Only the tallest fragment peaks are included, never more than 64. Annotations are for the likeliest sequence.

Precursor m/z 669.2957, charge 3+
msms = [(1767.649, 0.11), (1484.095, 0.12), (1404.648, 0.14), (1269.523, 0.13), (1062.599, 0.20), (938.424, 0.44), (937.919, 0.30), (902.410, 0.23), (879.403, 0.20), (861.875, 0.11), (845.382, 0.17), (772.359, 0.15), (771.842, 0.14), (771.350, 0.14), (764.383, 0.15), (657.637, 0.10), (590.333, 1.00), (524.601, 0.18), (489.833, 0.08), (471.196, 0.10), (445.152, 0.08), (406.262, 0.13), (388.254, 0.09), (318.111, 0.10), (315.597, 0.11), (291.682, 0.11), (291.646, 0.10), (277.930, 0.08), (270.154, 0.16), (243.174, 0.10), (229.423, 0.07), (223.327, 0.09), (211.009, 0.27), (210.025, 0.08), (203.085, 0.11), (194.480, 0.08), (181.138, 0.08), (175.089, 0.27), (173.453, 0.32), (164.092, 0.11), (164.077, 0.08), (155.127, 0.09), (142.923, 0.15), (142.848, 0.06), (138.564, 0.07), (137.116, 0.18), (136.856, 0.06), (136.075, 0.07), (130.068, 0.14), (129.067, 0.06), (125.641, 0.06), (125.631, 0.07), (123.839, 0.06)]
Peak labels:
ion	m/z
y1	155.127
y2	270.154
y3	406.262
y6	764.383
y7	879.403
y11	1404.648
y12^2	771.350
y14^2	902.410
y15^2	937.919
b2	203.085
b3	318.111
y1-H2O	137.116
y3-H2O	388.254
a2	175.089
int ADFH	471.196
y15^2 iso1	938.424
First choice: MADFHK[Label:13C(6)15N(2)]EEMDDQDK[Label:13C(6)15N(2)]DK[Label:13C(6)15N(2)] 99%
Molecular formula: C63[13C]18H124N16[15N]6O32S2
Calculated monoisotopic mass: 2004.8619 Da
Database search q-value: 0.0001
Protein match: Thyroid hormone receptor-associated protein 3 (THRAP3, Q9Y2W1)
Organism: Homo sapiens
Precursor neutral mass: 2004.865 Da
Order not fixed by the main ion series: K6-M9, D11-D13

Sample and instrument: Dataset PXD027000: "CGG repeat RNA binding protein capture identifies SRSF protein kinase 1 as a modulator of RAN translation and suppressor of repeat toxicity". The sample under study is from Homo sapiens. Experimental condition: strain: HEK293T; material: cells; extract: FLAG pull-down of PP7-tagged RNA. Digestion of the proteins employed trypsin. Tandem mass spectra were obtained on Orbitrap Fusion by means of HCD fragmentation.